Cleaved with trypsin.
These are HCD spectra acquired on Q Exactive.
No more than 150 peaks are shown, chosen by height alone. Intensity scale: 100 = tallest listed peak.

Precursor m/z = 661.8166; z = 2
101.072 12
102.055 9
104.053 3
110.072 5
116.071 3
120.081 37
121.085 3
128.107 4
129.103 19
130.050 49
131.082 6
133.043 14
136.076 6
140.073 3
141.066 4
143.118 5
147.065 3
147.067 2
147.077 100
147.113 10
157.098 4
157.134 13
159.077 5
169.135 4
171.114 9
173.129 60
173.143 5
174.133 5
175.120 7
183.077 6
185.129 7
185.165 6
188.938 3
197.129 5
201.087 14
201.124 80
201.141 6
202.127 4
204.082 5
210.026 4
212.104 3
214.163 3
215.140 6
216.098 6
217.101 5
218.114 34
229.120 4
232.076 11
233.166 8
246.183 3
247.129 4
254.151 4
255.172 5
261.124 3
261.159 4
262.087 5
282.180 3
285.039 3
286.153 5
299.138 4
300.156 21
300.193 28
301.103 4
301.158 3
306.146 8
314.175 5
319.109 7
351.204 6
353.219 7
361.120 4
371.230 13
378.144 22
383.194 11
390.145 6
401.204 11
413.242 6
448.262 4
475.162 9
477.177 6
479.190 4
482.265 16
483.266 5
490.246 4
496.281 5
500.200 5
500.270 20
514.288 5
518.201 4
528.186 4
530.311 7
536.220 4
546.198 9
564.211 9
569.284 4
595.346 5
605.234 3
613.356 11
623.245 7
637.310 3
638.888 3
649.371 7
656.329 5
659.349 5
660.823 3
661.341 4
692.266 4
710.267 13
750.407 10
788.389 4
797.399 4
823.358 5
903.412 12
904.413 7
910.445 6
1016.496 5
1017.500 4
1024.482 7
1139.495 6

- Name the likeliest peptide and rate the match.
  TVVAEISSGTC(+57.02)AQ, 99%

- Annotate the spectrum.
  {"147.077": "y1", "218.114": "y2", "378.144": "y3", "479.190": "y4", "536.220": "y5", "623.245": "y6", "710.267": "y7", "823.358": "y8", "201.124": "b2", "300.193": "b3", "371.230": "b4", "500.270": "b5", "613.356": "b6", "130.050": "y1-NH3", "201.087": "y2-NH3", "361.120": "y3-NH3", "518.201": "y5-H2O", "605.234": "y6-H2O", "692.266": "y7-H2O", "282.180": "b3-H2O", "353.219": "b4-H2O", "482.265": "b5-H2O", "595.346": "b6-H2O", "173.129": "a2", "131.082": "internal GT-CO", "141.066": "internal GT-H2O", "143.118": "internal VA-CO", "159.077": "internal GT", "171.114": "internal VA", "204.082": "internal C(+57.02)A-CO", "232.076": "internal C(+57.02)A", "262.087": "internal TC(+57.02)", "300.156": "internal VAE", "319.109": "internal GTC(+57.02)", "390.145": "internal GTC(+57.02)A", "401.204": "internal AEIS", "413.242": "internal VAEI", "101.072": "Q immonium", "102.055": "E immonium", "133.043": "C(cam) immonium", "174.133": "a2 isotope", "202.127": "b2 isotope", "301.158": "internal VAE isotope", "483.266": "b5-H2O isotope"}

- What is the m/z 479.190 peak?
  That's y4 at m/z 479.190, in other words the last 4 residues (TCAQ), charge 1+.

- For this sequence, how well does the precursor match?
  The mass error is +0.2 ppm, as the calculated m/z is 661.8165.

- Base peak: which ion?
  The peak at m/z 147.077 comes from y1, that is, the last residue (Q), charge 1+.